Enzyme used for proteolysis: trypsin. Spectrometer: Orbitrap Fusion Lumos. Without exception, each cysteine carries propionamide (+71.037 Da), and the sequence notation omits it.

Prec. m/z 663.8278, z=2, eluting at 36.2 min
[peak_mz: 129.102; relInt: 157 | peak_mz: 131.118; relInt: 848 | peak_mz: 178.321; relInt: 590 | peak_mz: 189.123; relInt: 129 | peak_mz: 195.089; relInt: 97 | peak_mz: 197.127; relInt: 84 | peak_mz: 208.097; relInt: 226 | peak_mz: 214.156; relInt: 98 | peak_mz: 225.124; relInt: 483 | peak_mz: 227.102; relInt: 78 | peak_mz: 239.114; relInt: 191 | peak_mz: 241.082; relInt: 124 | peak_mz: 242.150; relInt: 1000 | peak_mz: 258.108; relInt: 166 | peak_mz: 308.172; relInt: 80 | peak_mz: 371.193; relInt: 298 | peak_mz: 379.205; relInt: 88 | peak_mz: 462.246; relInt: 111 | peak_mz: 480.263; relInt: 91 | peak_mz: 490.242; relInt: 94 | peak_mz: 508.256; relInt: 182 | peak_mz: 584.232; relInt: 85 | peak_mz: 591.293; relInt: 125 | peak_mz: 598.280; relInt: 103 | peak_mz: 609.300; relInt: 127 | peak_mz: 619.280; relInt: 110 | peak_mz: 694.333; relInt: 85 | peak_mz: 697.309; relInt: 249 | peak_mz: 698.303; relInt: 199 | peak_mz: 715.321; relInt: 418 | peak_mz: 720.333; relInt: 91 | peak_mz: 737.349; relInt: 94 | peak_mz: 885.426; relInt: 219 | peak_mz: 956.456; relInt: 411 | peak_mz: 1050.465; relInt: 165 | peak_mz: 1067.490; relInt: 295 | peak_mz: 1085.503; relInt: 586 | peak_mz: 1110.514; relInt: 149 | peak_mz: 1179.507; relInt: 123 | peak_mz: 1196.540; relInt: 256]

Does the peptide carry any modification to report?
None.

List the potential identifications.
#1 LQEAGIHTCNGL, 0.99

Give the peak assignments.
| m/z | ion |
|---|---|
| 189.123 | y2 |
| 214.156 | a2 |
| 225.124 | b2-NH3 |
| 239.114 | internal HT |
| 242.150 | b2 |
| 258.108 | internal QE |
| 308.172 | internal GIH |
| 371.193 | b3 |
| 598.280 | b11++ |
| 697.309 | y6-H2O |
| 715.321 | y6 |
| 885.426 | y8 |
| 956.456 | y9 |
| 1067.490 | y10-H2O |
| 1085.503 | y10 |
| 1196.540 | y11-NH3 |

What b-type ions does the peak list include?
b2, b3 and b11.